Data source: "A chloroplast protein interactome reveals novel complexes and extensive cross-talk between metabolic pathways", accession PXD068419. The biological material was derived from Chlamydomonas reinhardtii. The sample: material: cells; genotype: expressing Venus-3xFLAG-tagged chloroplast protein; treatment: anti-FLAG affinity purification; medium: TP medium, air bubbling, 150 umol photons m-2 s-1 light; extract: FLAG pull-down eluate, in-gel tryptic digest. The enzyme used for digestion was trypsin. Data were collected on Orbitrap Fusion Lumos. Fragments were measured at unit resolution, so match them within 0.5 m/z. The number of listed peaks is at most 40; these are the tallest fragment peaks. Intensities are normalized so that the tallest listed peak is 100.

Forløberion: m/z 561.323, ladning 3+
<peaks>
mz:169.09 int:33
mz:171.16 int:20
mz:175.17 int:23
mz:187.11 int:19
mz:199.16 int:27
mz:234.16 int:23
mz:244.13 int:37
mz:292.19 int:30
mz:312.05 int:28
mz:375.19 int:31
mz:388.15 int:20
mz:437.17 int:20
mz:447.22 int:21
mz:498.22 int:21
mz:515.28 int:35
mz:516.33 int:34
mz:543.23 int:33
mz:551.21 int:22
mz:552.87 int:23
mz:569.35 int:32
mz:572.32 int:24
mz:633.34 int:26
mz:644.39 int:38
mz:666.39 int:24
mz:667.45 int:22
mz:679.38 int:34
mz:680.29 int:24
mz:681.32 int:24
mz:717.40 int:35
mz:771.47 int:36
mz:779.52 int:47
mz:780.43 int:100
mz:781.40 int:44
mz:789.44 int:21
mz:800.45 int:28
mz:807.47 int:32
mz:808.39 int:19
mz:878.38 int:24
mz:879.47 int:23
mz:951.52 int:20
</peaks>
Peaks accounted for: [(388.15, "y3+ +QLK"), (679.38, "y5+ +YQ"), (780.43, "y6+ +T"), (447.22, "y7++ +L"), (292.19, "b2+ +YK"), (789.44, "b7+"), (375.19, "b3-H2O+"), (572.32, "b5-NH3+"), (498.22, "y4-H2O+ or y8++"), (781.40, "y6+ M+1")]
Call: YKTPVVTLTYQQLK
Match probability: 0.99
PTMs: none; Molecular formula: C79H128N18O22; Calculated monoisotopic mass: 1680.9451 Da; Backbone bonds with an ion: 5 of 13; From protein: DNA-directed RNA polymerase subunit beta'' (rpoC2, Q7PCJ6); Location: 2657-2670; Organism: Chlamydomonas reinhardtii; Order taken from the database: Y1-K2, T3-T7, Y10-Q11, Q12-K14